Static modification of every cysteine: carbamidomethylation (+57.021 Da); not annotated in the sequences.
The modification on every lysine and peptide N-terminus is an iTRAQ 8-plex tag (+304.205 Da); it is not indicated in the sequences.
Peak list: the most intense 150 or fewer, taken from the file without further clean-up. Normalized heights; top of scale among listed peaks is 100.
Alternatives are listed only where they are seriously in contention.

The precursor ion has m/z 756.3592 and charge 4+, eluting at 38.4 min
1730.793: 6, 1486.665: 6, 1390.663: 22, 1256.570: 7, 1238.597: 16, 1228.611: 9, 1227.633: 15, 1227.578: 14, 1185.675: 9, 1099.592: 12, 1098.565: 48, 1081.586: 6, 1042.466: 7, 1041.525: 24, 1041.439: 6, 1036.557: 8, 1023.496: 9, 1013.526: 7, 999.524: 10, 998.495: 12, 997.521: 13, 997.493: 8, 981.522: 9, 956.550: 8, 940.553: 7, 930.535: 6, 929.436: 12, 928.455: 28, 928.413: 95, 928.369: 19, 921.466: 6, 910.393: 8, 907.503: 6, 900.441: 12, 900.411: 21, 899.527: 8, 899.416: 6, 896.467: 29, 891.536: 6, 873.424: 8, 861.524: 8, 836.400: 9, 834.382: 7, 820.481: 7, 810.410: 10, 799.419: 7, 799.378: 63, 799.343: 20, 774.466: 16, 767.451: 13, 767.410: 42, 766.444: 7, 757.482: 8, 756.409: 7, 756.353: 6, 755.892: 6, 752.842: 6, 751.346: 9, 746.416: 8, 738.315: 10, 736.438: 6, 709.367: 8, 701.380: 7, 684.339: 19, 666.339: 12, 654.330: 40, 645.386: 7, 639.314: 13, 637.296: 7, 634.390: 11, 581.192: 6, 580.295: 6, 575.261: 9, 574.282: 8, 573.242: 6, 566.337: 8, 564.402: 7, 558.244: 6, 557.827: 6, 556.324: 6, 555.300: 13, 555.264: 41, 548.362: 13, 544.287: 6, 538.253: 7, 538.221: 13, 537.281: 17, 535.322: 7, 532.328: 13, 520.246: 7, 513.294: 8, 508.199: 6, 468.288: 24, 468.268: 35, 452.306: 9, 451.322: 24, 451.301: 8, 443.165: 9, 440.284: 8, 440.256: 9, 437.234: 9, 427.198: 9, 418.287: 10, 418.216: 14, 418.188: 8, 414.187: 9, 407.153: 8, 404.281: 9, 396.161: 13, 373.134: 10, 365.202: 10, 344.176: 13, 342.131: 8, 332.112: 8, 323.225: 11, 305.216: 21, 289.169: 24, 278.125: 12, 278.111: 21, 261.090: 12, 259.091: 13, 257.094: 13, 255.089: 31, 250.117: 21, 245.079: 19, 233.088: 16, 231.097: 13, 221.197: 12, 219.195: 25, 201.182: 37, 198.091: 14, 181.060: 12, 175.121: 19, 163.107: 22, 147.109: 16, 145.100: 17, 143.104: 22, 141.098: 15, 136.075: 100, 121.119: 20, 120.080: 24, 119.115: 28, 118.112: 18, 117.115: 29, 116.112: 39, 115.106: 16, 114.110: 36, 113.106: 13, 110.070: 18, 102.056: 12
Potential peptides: {"YSEDEIQSVYNYETTELVHENR": "99%"}
PTMs: only the fixed ones
Monoisotopic mass: 3021.4146 Da
Bond coverage: 17 of 21
Organism: Arachis hypogaea
Stretches of unproven order: I6-S8, H19-N21
Annotated peaks: immonium H = 110.07; reporter = 113.11; reporter = 114.11; reporter = 115.11; reporter = 116.11; reporter = 117.12; reporter = 118.11; reporter = 119.12; reporter = 121.12; immonium Y = 136.08; y1 = 175.12; int(NYE) = 407.15; a1 = 440.28; b1 = 468.27; int(NYET) = 508.20; y4 = 555.26; b2 = 555.30; y5-NH3 = 637.30; y5 = 654.33; b3-H2O = 666.34; b3 = 684.34; y12^2+ = 752.84; precursor^4+ = 756.35; y6 = 767.41; b4 = 799.38; y13^2+ = 834.38; y7 = 896.47; b5-H2O = 910.39; b5 = 928.41; y8 = 997.49; b6-H2O = 1023.50; y9 = 1098.57; y10 = 1227.58; b8-H2O = 1238.60; b8 = 1256.57; y11 = 1390.66; y12-H2O = 1486.67

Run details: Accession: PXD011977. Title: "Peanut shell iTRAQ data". Biological source: Arachis hypogaea. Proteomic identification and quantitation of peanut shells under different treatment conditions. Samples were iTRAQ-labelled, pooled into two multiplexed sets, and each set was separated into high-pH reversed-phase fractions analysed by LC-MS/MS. Recorded for this sample: run type: fraction series; material: shell; extract: high-pH reversed-phase peptide fraction; itraq channels: mixed treatment conditions. Digested with trypsin. Note that the instrument was TripleTOF 5600.